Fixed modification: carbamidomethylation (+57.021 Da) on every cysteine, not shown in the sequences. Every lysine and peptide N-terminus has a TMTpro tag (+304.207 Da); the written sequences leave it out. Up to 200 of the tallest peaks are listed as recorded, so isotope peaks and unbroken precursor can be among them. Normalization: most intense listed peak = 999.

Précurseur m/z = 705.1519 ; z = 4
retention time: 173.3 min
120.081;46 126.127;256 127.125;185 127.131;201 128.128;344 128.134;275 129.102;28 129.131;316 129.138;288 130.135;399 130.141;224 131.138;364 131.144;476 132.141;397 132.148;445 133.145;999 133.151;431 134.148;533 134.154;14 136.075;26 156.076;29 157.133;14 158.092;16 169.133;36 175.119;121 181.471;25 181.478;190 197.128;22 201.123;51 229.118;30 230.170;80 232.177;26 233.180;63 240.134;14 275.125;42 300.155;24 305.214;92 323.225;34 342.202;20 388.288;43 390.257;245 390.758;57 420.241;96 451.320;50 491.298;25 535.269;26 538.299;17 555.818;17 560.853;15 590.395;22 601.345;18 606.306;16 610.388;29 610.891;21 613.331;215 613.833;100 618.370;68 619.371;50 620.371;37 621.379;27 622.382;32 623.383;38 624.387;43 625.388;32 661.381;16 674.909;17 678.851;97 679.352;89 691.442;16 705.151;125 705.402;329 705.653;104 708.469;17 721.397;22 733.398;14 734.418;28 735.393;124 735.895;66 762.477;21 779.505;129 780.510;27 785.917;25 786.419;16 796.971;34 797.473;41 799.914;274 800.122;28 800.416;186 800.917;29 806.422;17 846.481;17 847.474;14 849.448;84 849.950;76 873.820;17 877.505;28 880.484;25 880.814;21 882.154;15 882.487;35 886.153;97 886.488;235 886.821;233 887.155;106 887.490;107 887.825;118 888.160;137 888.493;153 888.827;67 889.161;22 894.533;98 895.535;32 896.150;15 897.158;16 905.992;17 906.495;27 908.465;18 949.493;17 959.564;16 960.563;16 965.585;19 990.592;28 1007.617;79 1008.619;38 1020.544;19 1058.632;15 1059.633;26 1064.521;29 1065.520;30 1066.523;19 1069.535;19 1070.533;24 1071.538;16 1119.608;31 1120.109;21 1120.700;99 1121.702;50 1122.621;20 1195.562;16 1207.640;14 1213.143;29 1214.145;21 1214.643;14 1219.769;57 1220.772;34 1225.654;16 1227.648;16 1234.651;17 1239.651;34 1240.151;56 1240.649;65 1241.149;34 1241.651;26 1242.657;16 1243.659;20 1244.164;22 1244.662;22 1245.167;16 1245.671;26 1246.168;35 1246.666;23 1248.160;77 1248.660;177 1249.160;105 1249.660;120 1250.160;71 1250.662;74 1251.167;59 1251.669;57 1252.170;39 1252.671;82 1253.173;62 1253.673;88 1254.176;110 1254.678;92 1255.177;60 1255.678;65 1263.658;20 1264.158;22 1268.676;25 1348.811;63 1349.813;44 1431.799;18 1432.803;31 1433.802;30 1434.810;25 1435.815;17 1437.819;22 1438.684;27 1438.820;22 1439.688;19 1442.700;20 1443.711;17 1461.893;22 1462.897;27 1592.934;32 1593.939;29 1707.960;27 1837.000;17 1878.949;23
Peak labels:
reporter ion 133.145
reporter ion 134.148
reporter ion 131.144
reporter ion 132.148
reporter ion 133.151
reporter ion 130.135
reporter ion 132.141
reporter ion 131.138
reporter ion 128.128
prec^4+i 705.402
reporter ion 129.131
reporter ion 129.138
reporter ion 128.134
b_8^2 799.914
reporter ion 126.127
y_4^2 390.257
reporter ion 130.141
b_5^2 613.331
reporter ion 127.131
b_8^2+i 800.416
reporter ion 127.125
y_4 779.505
prec^4 705.151
b_7^2 735.393
y_1 175.119
prec^4+2i 705.653
b_5^2+i 613.833
y_7 1120.700
y_5 894.533
b_6^2 678.851
b_1 420.241
intact tag 305.214
b_6^2+i 679.352
b_9^2 849.448
y_6 1007.617
b_9^2+i 849.950
b_7^2+i 735.895
y_9 1348.811
y_8 1219.769
y_4^2+i 390.758
int EV-CO 201.123
y_7+i 1121.702
y_9+i 1349.813
y_11^2+i 797.473
y_6+i 1008.619
y_8+i 1220.772
y_11^2 796.971
y_5+i 895.535
y_11 1592.934
int EV 229.118
y_11+i 1593.939
y_8^2 610.388
b_8^2+2i 800.917
y_5-NH3 877.505
y_6-NH3 990.592
y_15^3 800.122
y_10+i 1462.897
b_10^2+i 906.495
y_12 1707.960
y_4+i 780.510
b_3^2 491.298
int LDA 300.155
y_10 1461.893
y_2-NH3 590.395
y_4-NH3 762.477
y_8^2+i 610.891
int LEV 342.202
int KEED 806.422
b_10^2 905.992
y_3 708.469
y_13 1837.000
b_4^2 555.818
y_9^2 674.909
y_3-NH3 691.442
y_1-NH3 158.092
b_5 1225.654
y_7^2 560.853
b_5-H2O 1207.640
reporter ion 134.154
Best hit: DKEEDMLEVLLDATKR
Chance of being right: 99%
Calculated mass: 2816.5775 Da; Intensity explained: 66%; Protein match: Tenascin-R (Tnr, Q8BYI9); Residues: 812-827; Taxon: Mus musculus; Stretches of unproven order: K2-E3, T14-K15

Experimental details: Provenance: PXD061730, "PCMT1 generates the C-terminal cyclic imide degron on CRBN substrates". Organisms in this study: Homo sapiens and Mus musculus. Sample details: run type: fraction series; material: hippocampus; tmt channels: wild type and Crbn knockout mice (4 each); fraction: 10. Enzymatic digestion was performed using trypsin. Spectra from Orbitrap Eclipse, fragmentation method HCD.